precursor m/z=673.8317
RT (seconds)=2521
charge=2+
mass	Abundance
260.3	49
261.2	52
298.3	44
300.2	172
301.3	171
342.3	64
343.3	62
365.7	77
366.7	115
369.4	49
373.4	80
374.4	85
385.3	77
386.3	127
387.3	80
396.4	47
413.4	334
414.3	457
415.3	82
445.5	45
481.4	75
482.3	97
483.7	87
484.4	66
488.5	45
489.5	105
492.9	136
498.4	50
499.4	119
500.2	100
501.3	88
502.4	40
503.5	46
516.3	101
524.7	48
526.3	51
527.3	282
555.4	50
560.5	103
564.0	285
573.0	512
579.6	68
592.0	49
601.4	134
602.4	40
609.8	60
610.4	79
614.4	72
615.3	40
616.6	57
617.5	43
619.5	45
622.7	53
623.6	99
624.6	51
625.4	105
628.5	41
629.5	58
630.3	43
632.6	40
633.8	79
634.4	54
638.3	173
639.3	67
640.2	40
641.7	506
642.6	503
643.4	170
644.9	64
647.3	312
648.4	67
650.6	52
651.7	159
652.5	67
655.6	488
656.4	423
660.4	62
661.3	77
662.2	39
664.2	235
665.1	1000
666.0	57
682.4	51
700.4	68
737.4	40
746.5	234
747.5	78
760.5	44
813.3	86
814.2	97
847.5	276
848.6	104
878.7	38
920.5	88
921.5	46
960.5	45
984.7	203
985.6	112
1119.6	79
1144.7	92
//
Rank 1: TTC(cam)HTVMEVLR
Match confidence: 99%
Modifications: carbamidomethylation on C3 | Calculated mass: 1345.6482 Da | Bonds covered: 8 of 10 | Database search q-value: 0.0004 | Measured neutral mass: 1345.649 Da
Labelled peaks: 369.4 -> y3-H2O, 482.3 -> b4-H2O, 492.9 -> y8^2, 498.4 -> y4-H2O, 499.4 -> y4-NH3, 516.3 -> y4, 573.0 -> y9^2, 601.4 -> b5, 602.4 -> b5 13C, 623.6 -> y10^2, 647.3 -> y5, 648.4 -> y5 13C, 665.1 -> prec-H2O^2, 682.4 -> b6-H2O, 700.4 -> b6, 746.5 -> y6, 747.5 -> y6 13C, 813.3 -> b7-H2O, 847.5 -> y7, 848.6 -> y7 13C, 960.5 -> b8, 984.7 -> y8, 985.6 -> y8 13C, 1144.7 -> y9

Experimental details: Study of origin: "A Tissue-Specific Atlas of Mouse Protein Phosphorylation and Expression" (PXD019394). Sample: Mus musculus. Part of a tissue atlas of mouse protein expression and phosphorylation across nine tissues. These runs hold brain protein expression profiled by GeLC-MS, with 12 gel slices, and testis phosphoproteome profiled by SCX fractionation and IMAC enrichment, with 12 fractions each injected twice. Proteolytic enzyme: trypsin. MS2 spectra: CID, acquired on LTQ Orbitrap. MS2 resolution: low (0.5 m/z tolerance).